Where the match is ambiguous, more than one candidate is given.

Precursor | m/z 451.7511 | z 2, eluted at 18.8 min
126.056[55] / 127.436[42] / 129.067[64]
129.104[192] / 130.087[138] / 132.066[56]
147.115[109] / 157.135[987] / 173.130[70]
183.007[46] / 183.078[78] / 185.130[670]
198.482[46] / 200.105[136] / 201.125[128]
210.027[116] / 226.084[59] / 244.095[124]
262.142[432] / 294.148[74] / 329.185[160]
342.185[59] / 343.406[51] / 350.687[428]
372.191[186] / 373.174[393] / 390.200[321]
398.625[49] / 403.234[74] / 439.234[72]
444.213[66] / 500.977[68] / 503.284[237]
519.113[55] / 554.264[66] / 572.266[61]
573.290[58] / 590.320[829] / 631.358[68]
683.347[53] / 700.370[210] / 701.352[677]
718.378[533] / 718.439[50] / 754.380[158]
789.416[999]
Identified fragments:
m/z 147.115: y1
m/z 262.142: y2
m/z 390.200: y3
m/z 503.284: y4
m/z 590.320: y5
m/z 718.378: y6
m/z 789.416: y7
m/z 185.130: b2
m/z 129.104: y1-H2O
m/z 130.087: y1-NH3
m/z 372.191: y3-H2O
m/z 373.174: y3-NH3
m/z 573.290: y5-NH3
m/z 700.370: y6-H2O
m/z 701.352: y6-NH3
m/z 350.687: y6-H2O 2+
m/z 157.135: a2
m/z 173.130: int(SL-CO)
m/z 200.105: int(AQ)
m/z 201.125: int(SL)
m/z 244.095: int(QD)
m/z 329.185: int(QSL)
m/z 444.213: int(SLQD)
Peptide: LAQSLQDK
Assignment confidence: almost certain, 99%
Modifications: none | Calculated mass: 901.4869 Da | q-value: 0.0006 | Source protein: Ankyrin-1-like isoform X1 (LOC113497879, A0A7E5VYS0) | Location: 2093-2100 | Observed mass: 901.488 Da

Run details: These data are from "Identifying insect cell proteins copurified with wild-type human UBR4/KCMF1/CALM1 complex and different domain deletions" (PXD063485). This sample is of Trichoplusia ni origin. Sample details: strain: High Five cells; material: purified recombinant human UBR4/KCMF1/CALM1 complex with copurified insect proteins; extract: HisTrap affinity and size-exclusion purification. Cleaved with trypsin. MS2 spectra: HCD, acquired on Orbitrap Exploris 480.